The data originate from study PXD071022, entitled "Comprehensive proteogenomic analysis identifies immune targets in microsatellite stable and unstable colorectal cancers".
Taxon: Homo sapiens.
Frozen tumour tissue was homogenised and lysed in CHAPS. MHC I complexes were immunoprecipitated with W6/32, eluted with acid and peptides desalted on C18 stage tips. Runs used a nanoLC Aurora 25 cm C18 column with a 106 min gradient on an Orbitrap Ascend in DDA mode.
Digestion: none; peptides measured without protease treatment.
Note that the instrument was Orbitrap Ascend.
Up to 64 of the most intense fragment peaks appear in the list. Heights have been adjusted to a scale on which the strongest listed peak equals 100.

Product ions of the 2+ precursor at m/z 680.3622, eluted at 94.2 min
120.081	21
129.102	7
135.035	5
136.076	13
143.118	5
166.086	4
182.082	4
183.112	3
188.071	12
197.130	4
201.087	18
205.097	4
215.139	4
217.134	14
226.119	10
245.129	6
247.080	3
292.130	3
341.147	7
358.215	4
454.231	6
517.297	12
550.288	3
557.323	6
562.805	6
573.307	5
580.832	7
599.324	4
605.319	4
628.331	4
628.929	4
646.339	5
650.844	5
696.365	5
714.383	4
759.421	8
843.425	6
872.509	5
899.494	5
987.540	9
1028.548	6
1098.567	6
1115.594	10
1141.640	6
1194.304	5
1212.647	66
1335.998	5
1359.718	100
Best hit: FPQDLLEKGLEA
Confidence in the match: high, 99%
Other possibilities: nothing close
Elemental formula: C62H98N14O20; Precursor error: +1.2 ppm; Cleavages seen: 8 of 11; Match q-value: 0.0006; Protein match: Signal peptide peptidase (HM13, Q8TCT9); Protein's organism: Homo sapiens; Observed mass: 1358.710 Da
Peaks accounted for:
| m/z | ion |
|---|---|
| 517.30 | y5 |
| 646.34 | y6 +E |
| 759.42 | y7 +L |
| 872.51 | y8 +L |
| 987.54 | y9 +D |
| 1115.59 | y10 +Q |
| 1212.65 | y11 +P |
| 245.13 | b2 +FP |
| 714.38 | b6 |
| 843.43 | b7 +E |
| 1028.55 | b9 +KG |
| 201.09 | y2-H2O |
| 628.33 | y6-H2O |
| 1098.57 | y10-NH3 |
| 562.81 | b10-NH3^2 |
| 217.13 | a2 |
| 1359.72 | parent |
| 226.12 | int PQ |
| 341.15 | int PQD |
| 454.23 | int PQDL |
| 120.08 | imm. F |